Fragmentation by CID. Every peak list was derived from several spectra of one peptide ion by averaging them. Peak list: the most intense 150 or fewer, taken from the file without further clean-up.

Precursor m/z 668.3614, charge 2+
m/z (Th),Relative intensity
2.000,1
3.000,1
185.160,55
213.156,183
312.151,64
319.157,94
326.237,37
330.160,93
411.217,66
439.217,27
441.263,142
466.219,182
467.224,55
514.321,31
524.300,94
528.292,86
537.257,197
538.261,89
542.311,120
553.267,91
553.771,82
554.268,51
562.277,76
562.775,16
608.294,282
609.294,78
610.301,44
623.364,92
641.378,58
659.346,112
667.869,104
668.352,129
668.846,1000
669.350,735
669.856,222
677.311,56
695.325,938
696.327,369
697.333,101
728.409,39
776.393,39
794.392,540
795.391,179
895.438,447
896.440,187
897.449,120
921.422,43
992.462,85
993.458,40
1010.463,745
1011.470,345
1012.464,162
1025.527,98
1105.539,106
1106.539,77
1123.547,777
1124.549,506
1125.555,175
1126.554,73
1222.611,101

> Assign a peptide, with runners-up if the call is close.
LVLDTVSAAFDGK 99%

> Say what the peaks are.
a2 at 185.160; b2 at 213.156; int LDT-H2O at 312.151; y3 at 319.157; b3 at 326.237; int LDT at 330.160; y9-H2O++ at 439.217; b4 at 441.263; y4 at 466.219; y4 M+1 at 467.224; a5 at 514.321; b5-H2O at 524.300; y5 at 537.257; y5 M+1 at 538.261; b5 at 542.311; y11-H2O++ at 553.267; y11-H2O++ M+1 at 553.771; y11-H2O++ M+2 at 554.268; y11++ at 562.277; y11++ M+1 at 562.775; y6 at 608.294; y6 M+1 at 609.294; y6 M+2 at 610.301; b6-H2O at 623.364; b6 at 641.378; p-H2O++ at 659.346; p++ at 668.352; y7-H2O at 677.311; y7 at 695.325; y7 M+1 at 696.327; y7 M+2 at 697.333; b7 at 728.409; y8 at 794.392; y8 M+1 at 795.391; y9 at 895.438; y9 M+1 at 896.440; y9 M+2 at 897.449; y10-H2O at 992.462; y10-H2O M+1 at 993.458; y10 at 1010.463; y10 M+1 at 1011.470; y10 M+2 at 1012.464; y11-H2O at 1105.539; y11-H2O M+1 at 1106.539; y11 at 1123.547; y11 M+1 at 1124.549; y11 M+2 at 1125.555; y11 M+3 at 1126.554; y12 at 1222.611